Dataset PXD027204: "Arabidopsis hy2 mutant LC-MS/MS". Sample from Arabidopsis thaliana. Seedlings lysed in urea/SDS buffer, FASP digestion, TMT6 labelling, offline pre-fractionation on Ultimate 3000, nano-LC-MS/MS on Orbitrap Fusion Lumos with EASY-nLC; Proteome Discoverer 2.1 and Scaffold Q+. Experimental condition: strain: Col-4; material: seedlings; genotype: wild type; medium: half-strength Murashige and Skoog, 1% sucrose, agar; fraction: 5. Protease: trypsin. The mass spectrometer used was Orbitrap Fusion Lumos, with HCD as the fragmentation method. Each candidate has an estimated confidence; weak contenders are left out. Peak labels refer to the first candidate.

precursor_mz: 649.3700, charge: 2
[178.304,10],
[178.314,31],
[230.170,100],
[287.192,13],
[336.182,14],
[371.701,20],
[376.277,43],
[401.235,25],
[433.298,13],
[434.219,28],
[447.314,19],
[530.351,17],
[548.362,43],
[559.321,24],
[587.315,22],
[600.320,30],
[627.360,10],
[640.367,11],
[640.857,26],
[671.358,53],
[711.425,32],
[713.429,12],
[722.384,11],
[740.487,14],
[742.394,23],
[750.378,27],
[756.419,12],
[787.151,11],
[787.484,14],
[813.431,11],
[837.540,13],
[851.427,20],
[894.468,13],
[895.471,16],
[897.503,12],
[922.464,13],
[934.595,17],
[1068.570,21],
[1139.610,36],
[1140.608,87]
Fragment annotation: 376.277 = y1 +K(tmt), 447.314 = y2 +A, 548.362 = y3 +T, 711.425 = y4 +Y, 897.503 = y5 +W, 287.192 = b1 +(tmt)-G, 401.235 = b2 +N, 587.315 = b3 +W, 750.378 = b4 +Y, 851.427 = b5 +T, 922.464 = b6 +A, 530.351 = y3-H2O, 559.321 = a3, 722.384 = a4, 894.468 = a6, 640.367 = parent-H2O 2+, 640.857 = parent-NH3 2+, 230.170 = whole tag
Rank 1: (tmt)-GNWYTAK(tmt) (firm)
Mods: a TMT 6/10/11-plex tag on the N-terminus and a TMT 6/10/11-plex tag on K7; Share of listed intensity explained: 49%; Cleavages seen: 6 of 6; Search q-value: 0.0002
Another precursor seems to contribute: (tmt)-DSPAAAAAPDGATATK(tmt)PK(tmt)PPPIGPK(tmt) [z=5] - 600.320 = b4, 671.358 = b5, 740.487 = y5, 742.394 = b6, 813.431 = b7, 837.540 = y6, 934.595 = y7